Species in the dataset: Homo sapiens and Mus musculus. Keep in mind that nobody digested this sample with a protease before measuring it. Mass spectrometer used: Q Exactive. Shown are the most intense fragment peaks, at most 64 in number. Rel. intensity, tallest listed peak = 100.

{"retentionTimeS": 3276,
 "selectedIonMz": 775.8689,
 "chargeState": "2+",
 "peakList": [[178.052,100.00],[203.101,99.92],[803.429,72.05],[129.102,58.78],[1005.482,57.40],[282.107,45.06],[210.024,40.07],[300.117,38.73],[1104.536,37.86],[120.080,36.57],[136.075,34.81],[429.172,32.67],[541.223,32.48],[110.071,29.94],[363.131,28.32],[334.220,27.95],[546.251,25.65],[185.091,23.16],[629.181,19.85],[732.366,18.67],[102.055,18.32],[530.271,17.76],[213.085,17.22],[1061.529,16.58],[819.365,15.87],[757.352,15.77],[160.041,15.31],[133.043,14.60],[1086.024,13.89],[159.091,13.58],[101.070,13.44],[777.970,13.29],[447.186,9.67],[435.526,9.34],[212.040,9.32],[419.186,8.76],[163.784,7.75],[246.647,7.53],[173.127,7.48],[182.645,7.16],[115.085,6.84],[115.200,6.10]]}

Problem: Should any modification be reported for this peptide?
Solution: Yes, the peptide has carbamidomethylation on C6 and carbamidomethylation on C12.

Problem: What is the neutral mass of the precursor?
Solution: 1549.723 Da, where the mass equals 2 times (m/z − 1.00728).

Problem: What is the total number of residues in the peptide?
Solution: Residues: 14.

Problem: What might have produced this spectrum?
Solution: DPSFVC[Carbamidomethyl]LKIGAC[Carbamidomethyl]PS
Confidence in the match: 99%

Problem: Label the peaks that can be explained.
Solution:
- 120.080: imm F
- 133.043: imm C(cam)
- 185.091: a2
- 203.101: y2
- 213.085: b2
- 282.107: b3-H2O
- 300.117: b3
- 363.131: y3
- 429.172: b4-H2O
- 447.186: b4
- 546.251: b5
- 732.366: y7
- 819.365: b7
- 1005.482: y9

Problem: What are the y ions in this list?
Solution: y2, y3, y7 and y9.

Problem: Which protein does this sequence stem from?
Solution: Prosaposin (PSAP, P07602, Homo sapiens), residues 471 to 484.

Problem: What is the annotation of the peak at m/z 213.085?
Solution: You are looking at b2 at m/z 213.085, which corresponds to the first 2 residues (DP), charge 1+.